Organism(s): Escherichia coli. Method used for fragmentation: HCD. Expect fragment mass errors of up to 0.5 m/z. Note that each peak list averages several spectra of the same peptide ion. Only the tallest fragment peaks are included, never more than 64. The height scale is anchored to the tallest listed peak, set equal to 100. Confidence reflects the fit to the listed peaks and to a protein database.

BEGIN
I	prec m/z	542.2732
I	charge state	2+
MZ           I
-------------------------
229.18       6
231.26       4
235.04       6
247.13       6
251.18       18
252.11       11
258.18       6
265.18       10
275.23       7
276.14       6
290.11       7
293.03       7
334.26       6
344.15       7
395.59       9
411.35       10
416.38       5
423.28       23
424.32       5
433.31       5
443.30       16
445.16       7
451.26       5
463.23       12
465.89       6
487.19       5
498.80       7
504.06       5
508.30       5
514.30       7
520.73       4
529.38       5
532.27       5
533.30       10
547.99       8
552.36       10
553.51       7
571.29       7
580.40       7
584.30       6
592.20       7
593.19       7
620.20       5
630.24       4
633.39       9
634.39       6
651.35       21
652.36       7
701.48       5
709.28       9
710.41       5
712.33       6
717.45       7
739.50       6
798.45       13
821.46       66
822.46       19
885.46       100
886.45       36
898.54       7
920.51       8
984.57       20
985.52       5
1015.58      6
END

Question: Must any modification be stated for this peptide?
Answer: Reportable modification: yes; oxidation on M4.

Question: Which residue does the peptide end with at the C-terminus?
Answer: Lysine, i.e. K.

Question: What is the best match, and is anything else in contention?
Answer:
1. VVSM(ox)VEFEK (prob. 99%)

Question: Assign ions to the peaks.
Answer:
423.28	y3
424.32	y3 M+1
433.31	b4
443.30	y7^2
514.30	b5-H2O
532.27	b5
533.30	precursor-H2O^2
552.36	y4
633.39	y5-H2O or a6
651.35	y5
652.36	y5 M+1
798.45	y6
885.46	y7
886.45	y7 M+1
984.57	y8
985.52	y8 M+1

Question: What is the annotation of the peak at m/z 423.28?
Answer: m/z 423.28: y3, the last 3 residues (FEK), charge 1+.

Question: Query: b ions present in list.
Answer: b4 and b5.

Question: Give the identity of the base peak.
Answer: m/z 885.46: y7, the last 7 residues (SMVEFEK), charge 1+.